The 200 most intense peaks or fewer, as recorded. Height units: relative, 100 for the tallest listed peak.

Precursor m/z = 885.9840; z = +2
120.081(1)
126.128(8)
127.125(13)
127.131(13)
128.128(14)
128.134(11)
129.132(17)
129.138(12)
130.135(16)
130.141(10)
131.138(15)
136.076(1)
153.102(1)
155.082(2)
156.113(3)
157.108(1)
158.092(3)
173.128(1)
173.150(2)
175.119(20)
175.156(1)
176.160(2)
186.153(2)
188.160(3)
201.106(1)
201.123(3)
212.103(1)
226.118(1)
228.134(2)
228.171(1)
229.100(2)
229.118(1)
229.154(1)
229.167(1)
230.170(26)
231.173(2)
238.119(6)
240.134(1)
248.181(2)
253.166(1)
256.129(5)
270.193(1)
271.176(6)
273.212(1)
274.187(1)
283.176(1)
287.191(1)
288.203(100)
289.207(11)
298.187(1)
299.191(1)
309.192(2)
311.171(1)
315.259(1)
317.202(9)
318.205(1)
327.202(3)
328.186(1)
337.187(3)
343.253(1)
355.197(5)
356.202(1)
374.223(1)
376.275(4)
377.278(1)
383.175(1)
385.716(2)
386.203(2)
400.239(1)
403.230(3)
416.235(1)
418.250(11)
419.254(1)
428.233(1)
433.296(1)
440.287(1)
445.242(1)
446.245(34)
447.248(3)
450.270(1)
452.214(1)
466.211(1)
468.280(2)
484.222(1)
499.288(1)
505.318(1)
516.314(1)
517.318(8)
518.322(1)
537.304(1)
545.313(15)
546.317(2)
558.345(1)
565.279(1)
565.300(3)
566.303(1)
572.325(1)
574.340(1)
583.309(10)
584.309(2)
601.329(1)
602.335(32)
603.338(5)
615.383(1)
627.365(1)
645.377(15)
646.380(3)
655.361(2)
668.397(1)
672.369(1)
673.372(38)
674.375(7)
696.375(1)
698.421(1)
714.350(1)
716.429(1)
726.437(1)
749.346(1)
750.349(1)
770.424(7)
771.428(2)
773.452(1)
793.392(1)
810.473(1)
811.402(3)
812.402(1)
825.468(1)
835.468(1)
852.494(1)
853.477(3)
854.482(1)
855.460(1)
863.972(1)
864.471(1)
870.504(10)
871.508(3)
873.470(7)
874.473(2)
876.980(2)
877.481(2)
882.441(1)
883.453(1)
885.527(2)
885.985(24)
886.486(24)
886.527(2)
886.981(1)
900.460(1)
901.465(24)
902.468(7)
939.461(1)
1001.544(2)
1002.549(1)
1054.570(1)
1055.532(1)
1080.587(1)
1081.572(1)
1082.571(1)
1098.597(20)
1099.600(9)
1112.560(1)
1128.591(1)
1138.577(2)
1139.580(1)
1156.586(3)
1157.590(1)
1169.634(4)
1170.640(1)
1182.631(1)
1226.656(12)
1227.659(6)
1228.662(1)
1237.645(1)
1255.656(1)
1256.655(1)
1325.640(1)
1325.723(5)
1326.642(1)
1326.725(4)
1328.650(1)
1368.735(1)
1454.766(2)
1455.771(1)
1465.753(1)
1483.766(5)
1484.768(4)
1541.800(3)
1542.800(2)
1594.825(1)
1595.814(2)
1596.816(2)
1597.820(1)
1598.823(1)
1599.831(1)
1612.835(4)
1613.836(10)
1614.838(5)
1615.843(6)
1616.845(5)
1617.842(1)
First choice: (tmt)-SEVGAPMPGTVIDIR
P(correct): 99%
Formula: C74[13C]4H132N19[15N]O24S
Calculated mass: 1769.9549 Da
Precursor error: -0.8 ppm
Backbone bonds with an ion: 14 of 14
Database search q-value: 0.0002
Residues whose order the peaks leave open: none
Fragment matches:
mz,ion
175.119,y1
288.203,y2
403.230,y3
516.314,y4
615.383,y5
716.429,y6
773.452,y7
870.504,y8
1001.544,y9
1098.597,y10
1169.634,y11
1226.656,y12
1325.723,y13
1454.766,y14
317.202,b1
446.245,b2
545.313,b3
602.335,b4
673.372,b5
770.424,b6
901.465,b7
1055.532,b9
1156.586,b10
1255.656,b11
1368.735,b12
1483.766,b13
157.108,y1-H2O
158.092,y1-NH3
270.193,y2-H2O
271.176,y2-NH3
386.203,y3-NH3
499.288,y4-NH3
698.421,y6-H2O
852.494,y8-H2O
853.477,y8-NH3
1080.587,y10-H2O
1081.572,y10-NH3
428.233,b2-H2O
655.361,b5-H2O
883.453,b7-H2O
1138.577,b10-H2O
1237.645,b11-H2O
1465.753,b13-H2O
418.250,a2
517.318,a3
574.340,a4
645.377,a5
873.470,a7
1128.591,a10
1227.659,a11
1455.771,a13
876.980,p-H2O++
885.985,p++
155.082,internal PG
173.128,internal TV-CO
201.106,internal PM-CO
201.123,internal TV
226.118,internal GAP
228.134,internal VGA
229.100,internal PM
229.118,internal EV
238.119,internal PGT-H2O
256.129,internal PGT
328.186,internal VID
355.197,internal PGTV
383.175,internal PMPG
468.280,internal PGTVI
484.222,internal PMPGT
583.309,internal PGTVID
230.170,tag ion
126.128,reporter ion
127.125,reporter ion
127.131,reporter ion
128.128,reporter ion
128.134,reporter ion
129.132,reporter ion
129.138,reporter ion
130.135,reporter ion
130.141,reporter ion
131.138,reporter ion
231.173,tag ion 13C
289.207,y2 13C
318.205,b1 13C
356.202,internal PGTV 13C
419.254,a2 13C
447.248,b2 13C
518.322,a3 13C
546.317,b3 13C
584.309,internal PGTVID 13C
603.338,b4 13C
646.380,a5 13C
674.375,b5 13C
771.428,b6 13C
854.482,y8-NH3 13C
871.508,y8 13C
874.473,a7 13C
877.481,p-H2O++ 13C
886.486,p++ 13C
886.981,p++ 13C2
902.468,b7 13C
1002.549,y9 13C
1082.571,y10-NH3 13C
1099.600,y10 13C
1139.580,b10-H2O 13C
1157.590,b10 13C
1170.640,y11 13C
1228.662,a11 13C
1256.655,b11 13C
1326.725,y13 13C
1484.768,b13 13C

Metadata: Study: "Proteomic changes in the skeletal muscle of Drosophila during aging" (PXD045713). In terms of species, the sample is from Drosophila melanogaster. The enzyme used for digestion was trypsin. The fragmentation method was HCD, and the measurements were made on Orbitrap Fusion.